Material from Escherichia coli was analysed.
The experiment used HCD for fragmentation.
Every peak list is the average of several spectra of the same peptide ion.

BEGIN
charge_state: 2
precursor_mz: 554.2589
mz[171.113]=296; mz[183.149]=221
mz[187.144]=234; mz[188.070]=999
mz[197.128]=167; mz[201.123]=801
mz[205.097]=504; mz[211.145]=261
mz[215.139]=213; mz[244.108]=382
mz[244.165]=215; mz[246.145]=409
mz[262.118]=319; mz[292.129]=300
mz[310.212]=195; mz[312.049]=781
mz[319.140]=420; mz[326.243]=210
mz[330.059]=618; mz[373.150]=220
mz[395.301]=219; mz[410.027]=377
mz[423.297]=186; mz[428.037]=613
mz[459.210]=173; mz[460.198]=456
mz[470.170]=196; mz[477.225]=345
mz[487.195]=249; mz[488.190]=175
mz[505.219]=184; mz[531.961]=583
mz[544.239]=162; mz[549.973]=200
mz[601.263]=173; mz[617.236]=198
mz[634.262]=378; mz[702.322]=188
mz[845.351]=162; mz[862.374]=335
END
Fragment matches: {"b2-18": 244.108, "y2": 246.145, "b2": 262.118, "b3": 319.140, "internal GWE": 373.150, "a4": 477.225, "internal NGWE": 487.195, "b4-17": 488.190, "b4": 505.219, "internal WELD": 544.239, "b5-17": 617.236, "b5": 634.262, "b7-17": 845.351, "b7": 862.374}
Match: FNGWELDIN
Estimated confidence: very strong
Formula: C51H70N12O16; Share of listed intensity explained: 30%; Species: Escherichia coli; Order not shown by the fragments: F1-N2, L6-D7, I8-N9